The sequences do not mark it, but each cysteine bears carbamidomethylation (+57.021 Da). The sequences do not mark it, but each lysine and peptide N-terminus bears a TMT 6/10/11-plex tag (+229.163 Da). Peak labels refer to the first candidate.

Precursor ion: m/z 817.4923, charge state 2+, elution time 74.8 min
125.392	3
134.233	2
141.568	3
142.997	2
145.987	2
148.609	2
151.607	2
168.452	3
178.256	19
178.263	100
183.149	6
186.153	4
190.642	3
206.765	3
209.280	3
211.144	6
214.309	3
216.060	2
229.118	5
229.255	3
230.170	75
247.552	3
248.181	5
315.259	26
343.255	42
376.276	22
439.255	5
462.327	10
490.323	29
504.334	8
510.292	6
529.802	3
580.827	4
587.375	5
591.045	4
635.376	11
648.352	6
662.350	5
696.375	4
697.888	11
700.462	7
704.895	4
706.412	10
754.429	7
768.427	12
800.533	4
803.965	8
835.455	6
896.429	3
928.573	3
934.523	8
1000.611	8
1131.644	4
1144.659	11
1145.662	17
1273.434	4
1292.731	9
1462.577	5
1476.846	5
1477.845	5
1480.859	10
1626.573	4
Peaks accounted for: 376.276 -> y1 +K; 504.334 -> y2 +Q; 635.376 -> y3 +M; 706.412 -> y4 +A; 835.455 -> y5 +E; 934.523 -> y6 +V; 1144.659 -> y8 +PI; 343.255 -> b1 +L; 490.323 -> b2 +F; 587.375 -> b3 +P; 700.462 -> b4 +I; 928.573 -> b6 +VE; 315.259 -> a1; 462.327 -> a2; 439.255 -> int PIVE; 510.292 -> int PIVEA; 230.170 -> tag ion
Match: LFPIVEAMQK
Probability: 99%
Molecular formula: C71[13C]8H130N14[15N]2O18S | Calculated mass: 1632.9679 Da | Mass error: +1.3 ppm | Explained intensity: 47% | Cleavages seen: 9 of 9 | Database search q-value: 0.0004

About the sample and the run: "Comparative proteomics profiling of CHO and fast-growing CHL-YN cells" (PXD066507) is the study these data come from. Sample: Cricetulus griseus. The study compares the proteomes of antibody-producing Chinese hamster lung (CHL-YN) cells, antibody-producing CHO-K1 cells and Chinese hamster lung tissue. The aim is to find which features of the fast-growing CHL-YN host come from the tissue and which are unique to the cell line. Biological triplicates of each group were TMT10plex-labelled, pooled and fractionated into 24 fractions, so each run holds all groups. Conditions of this sample: tmt channels: CHO-K1-IgG cells, CHL-YN-IgG cells, lung tissue (triplicates); fraction: 23. Digestion: trypsin. Instrument: Orbitrap Fusion Lumos; fragmentation: HCD.